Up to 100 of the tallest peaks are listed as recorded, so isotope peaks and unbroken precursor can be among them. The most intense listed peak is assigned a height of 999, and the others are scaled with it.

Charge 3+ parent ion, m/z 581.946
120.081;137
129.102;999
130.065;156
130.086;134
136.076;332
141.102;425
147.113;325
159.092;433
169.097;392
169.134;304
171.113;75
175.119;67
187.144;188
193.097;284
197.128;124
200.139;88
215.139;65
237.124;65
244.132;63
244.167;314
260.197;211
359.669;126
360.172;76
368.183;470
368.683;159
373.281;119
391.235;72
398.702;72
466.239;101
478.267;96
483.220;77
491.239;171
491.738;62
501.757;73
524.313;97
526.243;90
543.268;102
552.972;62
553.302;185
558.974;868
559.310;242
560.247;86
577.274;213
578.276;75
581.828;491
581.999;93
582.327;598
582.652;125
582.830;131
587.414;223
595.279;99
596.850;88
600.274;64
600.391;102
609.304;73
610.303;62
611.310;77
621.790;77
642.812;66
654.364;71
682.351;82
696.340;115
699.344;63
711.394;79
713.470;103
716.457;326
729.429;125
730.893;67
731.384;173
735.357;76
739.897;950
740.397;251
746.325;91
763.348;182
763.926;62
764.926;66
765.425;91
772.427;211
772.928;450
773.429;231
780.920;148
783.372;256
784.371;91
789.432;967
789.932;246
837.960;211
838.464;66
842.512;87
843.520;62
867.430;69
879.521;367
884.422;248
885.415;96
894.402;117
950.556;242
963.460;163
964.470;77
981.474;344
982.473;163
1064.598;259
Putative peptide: GYKNNWPTSSMSFPK (0.99)
Bond coverage: 10 of 14; Protein match: Ig-like domain-containing protein (Celly_1322, F0RHA8); Protein positions: 712-726; Precursor neutral mass: 1742.816 Da; Residues whose order the peaks leave open: G1-N5
Peak labels:
imm F 120.081
y1-H2O 129.102
y1-NH3 130.086
imm Y 136.076
y1 147.113
imm W 159.092
a2 193.097
y2 244.167
y3 391.235
y4 478.267
y9^2 491.239
y9^2 M+1 491.738
int. KNNW 543.268
b5-NH3 560.247
b5 577.274
b5 M+1 578.276
y5 609.304
y6 696.340
a6 735.357
b6-NH3 746.325
b6 763.348
y7 783.372
y7 M+1 784.371
y8 884.422
y9-H2O 963.460
y9-H2O M+1 964.470
y9 981.474
y9 M+1 982.473

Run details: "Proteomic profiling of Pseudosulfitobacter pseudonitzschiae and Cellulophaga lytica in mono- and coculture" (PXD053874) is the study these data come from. The study's record names Cellulophaga lytica and Pseudosulfitobacter pseudonitzschiae. Sample conditions: material: cells from agar colonies; medium: RMAR agar (1.2% agar). The protease here was trypsin. Mass spectrometer: Orbitrap Exploris 480. Fragmentation method: HCD.